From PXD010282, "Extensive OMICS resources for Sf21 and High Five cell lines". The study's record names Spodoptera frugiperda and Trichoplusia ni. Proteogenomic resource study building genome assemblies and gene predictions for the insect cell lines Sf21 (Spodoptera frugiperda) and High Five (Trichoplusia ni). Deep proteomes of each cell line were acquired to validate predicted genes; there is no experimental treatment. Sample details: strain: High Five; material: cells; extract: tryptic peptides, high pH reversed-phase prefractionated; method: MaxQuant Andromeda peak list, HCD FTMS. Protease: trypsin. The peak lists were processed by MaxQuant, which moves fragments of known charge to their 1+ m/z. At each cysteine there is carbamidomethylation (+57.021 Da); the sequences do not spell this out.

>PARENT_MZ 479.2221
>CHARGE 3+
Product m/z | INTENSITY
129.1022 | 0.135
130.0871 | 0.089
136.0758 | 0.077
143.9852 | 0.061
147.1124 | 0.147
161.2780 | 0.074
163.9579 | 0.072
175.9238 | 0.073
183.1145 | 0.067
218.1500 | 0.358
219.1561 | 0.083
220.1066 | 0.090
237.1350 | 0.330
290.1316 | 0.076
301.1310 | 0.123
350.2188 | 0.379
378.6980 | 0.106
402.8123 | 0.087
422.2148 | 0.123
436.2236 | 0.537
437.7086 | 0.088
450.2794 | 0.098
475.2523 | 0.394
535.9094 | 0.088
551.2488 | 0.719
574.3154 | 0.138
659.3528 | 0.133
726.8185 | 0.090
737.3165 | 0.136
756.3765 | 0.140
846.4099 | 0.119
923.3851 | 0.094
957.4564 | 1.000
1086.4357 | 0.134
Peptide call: IVHYGEGEDSMAK
Probability: 99%
Could also be: n/a
Modified residues: none
Formula: C61H94N16O22S
Matched intensity: 53%
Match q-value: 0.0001
Taxon: Trichoplusia ni
Order taken from the database: I1-H3, G5-E6, S10-M11
Peak identities:
* 551.2488 = y5
* 436.2236 = y4
* 350.2188 = b3
* 218.1500 = y2
* 237.1350 = internal VH
* 147.1124 = y1
* 756.3765 = b7
* 737.3165 = y7
* 129.1022 = y1-H2O
* 1086.4357 = y10
* 301.1310 = internal HY
* 923.3851 = y9
* 130.0871 = y1-NH3
* 136.0758 = Imm-Y